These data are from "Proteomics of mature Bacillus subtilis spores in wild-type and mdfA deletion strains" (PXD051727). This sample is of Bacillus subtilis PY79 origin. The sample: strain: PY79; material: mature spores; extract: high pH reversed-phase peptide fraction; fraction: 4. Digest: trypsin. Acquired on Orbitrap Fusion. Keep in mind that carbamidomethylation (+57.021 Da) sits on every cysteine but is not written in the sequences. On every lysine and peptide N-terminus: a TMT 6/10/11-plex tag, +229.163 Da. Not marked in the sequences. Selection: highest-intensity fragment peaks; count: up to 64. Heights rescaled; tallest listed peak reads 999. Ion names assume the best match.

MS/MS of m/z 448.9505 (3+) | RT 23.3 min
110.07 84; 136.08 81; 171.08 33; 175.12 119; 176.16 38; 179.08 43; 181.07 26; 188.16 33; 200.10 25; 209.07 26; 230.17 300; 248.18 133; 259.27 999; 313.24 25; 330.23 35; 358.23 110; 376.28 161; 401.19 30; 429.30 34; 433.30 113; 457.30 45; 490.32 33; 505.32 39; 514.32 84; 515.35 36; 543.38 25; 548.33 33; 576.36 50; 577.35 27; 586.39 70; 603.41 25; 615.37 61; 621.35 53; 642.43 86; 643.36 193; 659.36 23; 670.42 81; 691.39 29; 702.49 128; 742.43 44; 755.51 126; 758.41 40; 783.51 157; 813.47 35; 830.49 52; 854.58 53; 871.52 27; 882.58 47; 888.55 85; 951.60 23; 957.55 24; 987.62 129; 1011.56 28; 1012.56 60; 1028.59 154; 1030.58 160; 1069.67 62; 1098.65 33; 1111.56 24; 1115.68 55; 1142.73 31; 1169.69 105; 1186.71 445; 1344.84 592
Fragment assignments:
1344.84  precursor+
230.17  tag ion
643.36  b4+
987.62  y7+
702.49  y4+
175.12  y1+
358.23  b1+
888.55  y6+
514.32  b3+
586.39  y3-NH3+
615.37  a4+
457.30  b2+
742.43  b5+
515.35  y2-NH3+
330.23  a1+
813.47  b6+
429.30  a2+
871.52  y6-NH3+
577.35  b7-NH3++
603.41  y3+
Ranking:
* QVGEVAKR 99%
Mods: only the fixed ones
Monoisotopic mass: 1343.8291 Da
Bond coverage: 7 of 7
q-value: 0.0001
Protein match: Chaperone protein DnaK (dnaK, P17820)
Taxon: Bacillus subtilis
Observed mass: 1343.830 Da
Order taken from the database: none